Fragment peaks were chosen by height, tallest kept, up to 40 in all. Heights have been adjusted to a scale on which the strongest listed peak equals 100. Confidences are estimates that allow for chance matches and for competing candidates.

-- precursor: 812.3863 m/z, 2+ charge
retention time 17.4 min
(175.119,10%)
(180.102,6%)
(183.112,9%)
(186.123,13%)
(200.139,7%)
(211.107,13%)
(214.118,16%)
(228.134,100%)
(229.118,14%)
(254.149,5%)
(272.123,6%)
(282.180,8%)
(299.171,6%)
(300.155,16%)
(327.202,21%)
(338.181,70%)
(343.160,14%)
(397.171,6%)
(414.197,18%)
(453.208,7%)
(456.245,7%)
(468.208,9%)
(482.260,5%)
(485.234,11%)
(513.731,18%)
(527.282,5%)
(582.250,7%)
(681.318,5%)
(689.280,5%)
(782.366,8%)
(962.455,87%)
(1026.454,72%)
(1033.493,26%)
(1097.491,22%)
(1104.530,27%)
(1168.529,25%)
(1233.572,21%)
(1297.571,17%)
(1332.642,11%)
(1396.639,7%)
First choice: INVEAAPM[Oxidation]TVEDYR
Confidence: 99%
Other possibilities: none
Mods: oxidation on M8
Monoisotopic mass: 1622.7610 Da
Precursor error: -1.8 ppm
Intensity explained: 91%
Backbone bonds with an ion: 11 of 13
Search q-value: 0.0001
From protein: Biotin and thiamin synthesis associated (Cthe_0654, A3DD60)
Protein positions: 162-175
Species: Acetivibrio thermocellus
Measured neutral mass: 1622.758 Da
Stretches of unproven order: I1-N2, P7-M8
Ion assignments:
175.119,y1
338.181,y2
453.208,y3
582.250,y4
681.318,y5
782.366,y6
1026.454,y8
513.731,y8++
1097.491,y9
1168.529,y10
1297.571,y11
1396.639,y12
228.134,b2
327.202,b3
456.245,b4
527.282,b5
962.455,y8-CH4SO
1033.493,y9-CH4SO
1104.530,y10-CH4SO
1233.572,y11-CH4SO
1332.642,y12-CH4SO
211.107,b2-NH3
200.139,a2
186.123,int. NV-CO
214.118,int. NV
229.118,int. VE
272.123,int. EAA
300.155,int. VEA
343.160,int. NVE
414.197,int. NVEA
689.280,int. PM[Oxidation]TVED

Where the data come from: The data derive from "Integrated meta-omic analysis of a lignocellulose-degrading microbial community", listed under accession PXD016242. Conditions of this sample: organism: SEM1b microbial consortium (Ruminiclostridium thermocellum, Coprothermobacter proteolyticus, Methanothermobacter thermautotrophicus and others); material: cells from culture; medium: spruce cellulose medium; time: 18 h. For digestion, trypsin was used. Mass spectrometer Q Exactive, fragmentation HCD.